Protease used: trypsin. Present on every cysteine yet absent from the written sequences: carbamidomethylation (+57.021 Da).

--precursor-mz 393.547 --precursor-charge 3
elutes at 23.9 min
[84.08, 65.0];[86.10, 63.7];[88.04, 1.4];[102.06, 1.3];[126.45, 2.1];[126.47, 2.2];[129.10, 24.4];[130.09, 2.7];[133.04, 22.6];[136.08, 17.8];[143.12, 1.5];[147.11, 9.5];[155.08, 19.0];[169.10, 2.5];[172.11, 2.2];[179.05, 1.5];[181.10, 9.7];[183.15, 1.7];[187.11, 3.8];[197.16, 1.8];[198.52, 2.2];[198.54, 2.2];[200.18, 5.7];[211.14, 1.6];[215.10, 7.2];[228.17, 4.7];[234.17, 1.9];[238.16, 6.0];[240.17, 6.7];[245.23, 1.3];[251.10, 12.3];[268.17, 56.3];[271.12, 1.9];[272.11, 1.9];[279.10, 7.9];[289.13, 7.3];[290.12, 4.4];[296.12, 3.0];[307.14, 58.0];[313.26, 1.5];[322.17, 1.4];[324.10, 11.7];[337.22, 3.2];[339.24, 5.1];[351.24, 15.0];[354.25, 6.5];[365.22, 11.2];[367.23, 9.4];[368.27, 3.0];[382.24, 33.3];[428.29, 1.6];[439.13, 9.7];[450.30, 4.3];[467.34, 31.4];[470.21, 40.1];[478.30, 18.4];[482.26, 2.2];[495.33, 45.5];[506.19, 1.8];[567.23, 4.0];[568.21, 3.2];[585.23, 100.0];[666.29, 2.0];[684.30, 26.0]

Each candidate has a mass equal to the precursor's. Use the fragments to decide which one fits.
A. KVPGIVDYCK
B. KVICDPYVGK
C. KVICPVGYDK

Option A. The b and y ion matches total 8 for A, 2 for B and 2 for C.

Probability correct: 0.99
Peak labels: y4+ at 585.23 | K-NH3 immonium at 84.08 | L/I immonium at 86.10 | y2+ at 307.14 | internal PGI at 268.17 | b5+ at 495.33 | y3+ at 470.21 | b4+ at 382.24 | a5+ at 467.34 | y5+ at 684.30 | y1-H2O+ at 129.10 | C(cam) immonium at 133.04 | internal PG at 155.08 | b5-NH3+ at 478.30 | Y immonium at 136.08 | internal DY-CO at 251.10 | internal YC at 324.10 | b4-NH3+ at 365.22 | internal DYC at 439.13 | y1+ at 147.11 | internal VPGI at 367.23 | internal DY at 279.10 | y2-H2O+ at 289.13 | internal VD at 215.10 | a4+ at 354.25 | a2+ at 200.18 | b2+ at 228.17 | y2-NH3+ at 290.12 | y4-H2O+ at 567.23 | internal VD-CO at 187.11 | y4-NH3+ at 568.21 | y1-NH3+ at 130.09 | internal PGIVD at 482.26 | y5-H2O+ at 666.29 | b2-NH3+ at 211.14 | D immonium at 88.04